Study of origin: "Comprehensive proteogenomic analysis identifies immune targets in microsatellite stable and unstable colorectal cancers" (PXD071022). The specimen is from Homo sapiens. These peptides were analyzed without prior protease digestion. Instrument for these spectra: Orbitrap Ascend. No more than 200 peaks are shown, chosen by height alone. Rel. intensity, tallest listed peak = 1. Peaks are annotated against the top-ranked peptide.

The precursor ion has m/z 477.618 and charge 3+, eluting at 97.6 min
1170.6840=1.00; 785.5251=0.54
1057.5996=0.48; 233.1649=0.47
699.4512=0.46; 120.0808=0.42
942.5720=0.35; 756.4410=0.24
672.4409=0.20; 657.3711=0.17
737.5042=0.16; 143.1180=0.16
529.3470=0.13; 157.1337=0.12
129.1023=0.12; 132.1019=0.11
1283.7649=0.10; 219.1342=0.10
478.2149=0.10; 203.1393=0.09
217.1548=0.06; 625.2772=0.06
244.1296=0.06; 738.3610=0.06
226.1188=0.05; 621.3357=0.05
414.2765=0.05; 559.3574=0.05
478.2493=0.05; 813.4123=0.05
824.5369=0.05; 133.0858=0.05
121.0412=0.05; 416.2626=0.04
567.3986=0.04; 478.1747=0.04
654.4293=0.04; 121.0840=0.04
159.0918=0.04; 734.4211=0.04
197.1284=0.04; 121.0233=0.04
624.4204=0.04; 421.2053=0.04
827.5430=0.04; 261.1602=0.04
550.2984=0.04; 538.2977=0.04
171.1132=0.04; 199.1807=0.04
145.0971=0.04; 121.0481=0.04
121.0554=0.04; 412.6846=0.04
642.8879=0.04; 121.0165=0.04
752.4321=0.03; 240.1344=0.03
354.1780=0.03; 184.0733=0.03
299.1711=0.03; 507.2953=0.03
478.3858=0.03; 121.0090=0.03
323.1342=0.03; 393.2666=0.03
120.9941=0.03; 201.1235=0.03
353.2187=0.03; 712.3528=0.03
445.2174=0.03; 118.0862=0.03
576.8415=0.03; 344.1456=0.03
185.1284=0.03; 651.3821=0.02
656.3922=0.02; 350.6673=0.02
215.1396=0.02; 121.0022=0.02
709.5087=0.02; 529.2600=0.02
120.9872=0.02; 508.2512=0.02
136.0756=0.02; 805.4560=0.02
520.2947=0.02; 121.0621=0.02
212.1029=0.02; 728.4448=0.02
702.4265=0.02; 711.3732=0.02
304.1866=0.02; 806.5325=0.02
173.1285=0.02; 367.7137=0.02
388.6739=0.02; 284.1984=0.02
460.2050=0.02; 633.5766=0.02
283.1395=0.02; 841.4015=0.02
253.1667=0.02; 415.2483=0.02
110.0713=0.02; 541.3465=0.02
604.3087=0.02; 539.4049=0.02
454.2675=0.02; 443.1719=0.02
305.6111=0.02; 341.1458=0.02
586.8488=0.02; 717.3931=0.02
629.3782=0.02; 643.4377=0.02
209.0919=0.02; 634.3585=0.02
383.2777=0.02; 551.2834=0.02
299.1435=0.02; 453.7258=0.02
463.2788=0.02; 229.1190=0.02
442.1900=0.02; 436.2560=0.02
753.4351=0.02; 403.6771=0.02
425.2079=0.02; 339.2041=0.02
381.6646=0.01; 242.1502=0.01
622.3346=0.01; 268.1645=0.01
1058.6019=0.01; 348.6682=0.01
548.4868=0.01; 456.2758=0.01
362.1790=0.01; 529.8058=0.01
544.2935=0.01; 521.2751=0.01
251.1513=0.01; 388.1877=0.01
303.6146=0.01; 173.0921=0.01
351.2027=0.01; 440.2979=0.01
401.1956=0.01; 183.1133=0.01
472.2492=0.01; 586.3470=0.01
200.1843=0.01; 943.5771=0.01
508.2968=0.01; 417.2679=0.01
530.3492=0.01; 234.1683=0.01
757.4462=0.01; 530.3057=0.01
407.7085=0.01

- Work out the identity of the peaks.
  imm(F) 120.08; y1 132.10; int(GI-CO) 143.12; int(GI) 171.11; int(ID-CO) 201.12; int(ID) 229.12; a2 233.16; a2 isotope 234.17; y2-H2O 242.15; int(DK) 244.13; b2 261.16; int(GIL) 284.20; int(IDD) 344.15; int(ILR) 383.28; y7 2+ 414.28; y3 416.26; y3 isotope 417.27; int(GILR) 440.30; y8-NH3 2+ 463.28; y9-H2O 2+ 520.29; y4 529.35; y4 isotope 530.35; y10-H2O 2+ 576.84; b10 2+ 586.35; y6 699.45; y7 827.54; y8 942.57; y8 isotope 943.58; y9 1057.60; y9 isotope 1058.60; y10 1170.68; y11 1283.76

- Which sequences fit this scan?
  1. FIIDDKGILRQI | 99%

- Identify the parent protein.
  Peroxiredoxin-1 (PRDX1, Q06830), residues 131 to 142 (not unique: other genes encoding it, 1).

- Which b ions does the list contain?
  b2 and b10.

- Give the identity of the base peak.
  Peak m/z 1170.6840 -> y10: the last 10 residues (IDDKGILRQI), charge 1+.